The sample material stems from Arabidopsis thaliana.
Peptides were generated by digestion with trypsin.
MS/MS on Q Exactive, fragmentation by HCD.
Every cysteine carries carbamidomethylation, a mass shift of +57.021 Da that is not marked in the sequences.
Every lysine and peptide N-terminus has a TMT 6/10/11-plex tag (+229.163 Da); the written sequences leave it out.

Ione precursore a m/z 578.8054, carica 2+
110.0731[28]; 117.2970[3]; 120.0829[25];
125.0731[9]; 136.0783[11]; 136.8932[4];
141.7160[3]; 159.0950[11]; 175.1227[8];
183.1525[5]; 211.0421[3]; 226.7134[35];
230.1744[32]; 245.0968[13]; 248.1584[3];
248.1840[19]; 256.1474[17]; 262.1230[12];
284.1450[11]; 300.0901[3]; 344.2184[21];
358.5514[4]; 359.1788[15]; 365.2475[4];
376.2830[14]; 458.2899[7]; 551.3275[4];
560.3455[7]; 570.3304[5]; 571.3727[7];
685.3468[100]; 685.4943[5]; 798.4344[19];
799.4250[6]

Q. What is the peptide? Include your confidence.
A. NPEDIPWG 0.99

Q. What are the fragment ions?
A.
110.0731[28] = ?; 117.2970[3] = ?; 120.0829[25] = ?;
125.0731[9] = ?; 136.0783[11] = ?; 136.8932[4] = ?;
141.7160[3] = ?; 159.0950[11] = imm. W; 175.1227[8] = ?;
183.1525[5] = ?; 211.0421[3] = ?; 226.7134[35] = ?;
230.1744[32] = tag ion; 245.0968[13] = ?; 248.1584[3] = ?;
248.1840[19] = ?; 256.1474[17] = ?; 262.1230[12] = y(2);
284.1450[11] = ?; 300.0901[3] = ?; 344.2184[21] = b(1);
358.5514[4] = ?; 359.1788[15] = y(3); 365.2475[4] = ?;
376.2830[14] = ?; 458.2899[7] = ?; 551.3275[4] = ?;
560.3455[7] = ?; 570.3304[5] = ?; 571.3727[7] = ?;
685.3468[100] = b(4); 685.4943[5] = ?; 798.4344[19] = b(5);
799.4250[6] = b(5) M+1

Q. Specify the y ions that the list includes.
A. y2 and y3.